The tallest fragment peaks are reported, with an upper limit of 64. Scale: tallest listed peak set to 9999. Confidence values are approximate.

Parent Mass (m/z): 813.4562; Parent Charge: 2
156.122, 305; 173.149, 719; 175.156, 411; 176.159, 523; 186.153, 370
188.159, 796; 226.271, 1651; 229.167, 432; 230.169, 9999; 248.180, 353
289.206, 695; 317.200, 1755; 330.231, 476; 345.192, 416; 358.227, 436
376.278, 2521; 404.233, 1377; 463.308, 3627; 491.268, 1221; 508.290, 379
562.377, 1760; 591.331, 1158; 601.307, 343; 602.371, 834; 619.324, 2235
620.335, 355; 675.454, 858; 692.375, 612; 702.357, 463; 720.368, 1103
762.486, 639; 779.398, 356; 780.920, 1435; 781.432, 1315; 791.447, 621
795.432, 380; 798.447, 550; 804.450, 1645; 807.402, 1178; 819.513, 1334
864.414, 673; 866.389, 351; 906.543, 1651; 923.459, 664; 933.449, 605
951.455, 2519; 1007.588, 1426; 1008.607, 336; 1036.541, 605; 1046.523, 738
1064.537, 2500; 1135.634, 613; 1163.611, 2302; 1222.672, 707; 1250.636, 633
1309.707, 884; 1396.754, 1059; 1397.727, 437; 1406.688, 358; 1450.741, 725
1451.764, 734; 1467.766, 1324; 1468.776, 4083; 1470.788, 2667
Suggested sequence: (+229.16)-SSSQTSGSLVSK(+229.16)
Estimated confidence: 0.99
Mods: a TMT 6/10/11-plex tag on the N-terminus and a TMT 6/10/11-plex tag on K12
Molecular formula: C62[13C]8H122N16[15N]2O25
Error: -3.6 ppm
Cleavages seen: 11 of 11
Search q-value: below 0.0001
Precursor neutral mass: 1624.898 Da
Ion assignments:
- 376.28: y1
- 463.31: y2
- 562.38: y3
- 675.45: y4
- 762.49: y5
- 819.51: y6
- 906.54: y7
- 1007.59: y8
- 1135.63: y9
- 1222.67: y10
- 1309.71: y11
- 317.20: b1
- 404.23: b2
- 491.27: b3
- 619.32: b4
- 720.37: b5
- 807.40: b6
- 864.41: b7
- 951.46: b8
- 1064.54: b9
- 1163.61: b10
- 1250.64: b11
- 601.31: b4-H2O
- 702.36: b5-H2O
- 933.45: b8-H2O
- 1046.52: b9-H2O
- 289.21: a1
- 591.33: a4
- 692.38: a5
- 923.46: a8
- 1036.54: a9
- 804.45: p-H2O 2+
- 230.17: tag ion

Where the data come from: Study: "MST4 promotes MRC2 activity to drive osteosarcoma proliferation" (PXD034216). Sample organism: Homo sapiens. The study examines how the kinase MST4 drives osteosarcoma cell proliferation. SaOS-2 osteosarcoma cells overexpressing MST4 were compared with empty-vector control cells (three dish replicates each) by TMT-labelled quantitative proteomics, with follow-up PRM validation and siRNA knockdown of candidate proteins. Sample conditions: strain: SaOS-2; material: osteosarcoma cells; tmt mix: MST4 overexpression and empty vector control, three replicates each. Protease used: trypsin. Instrument: Orbitrap Fusion, HCD.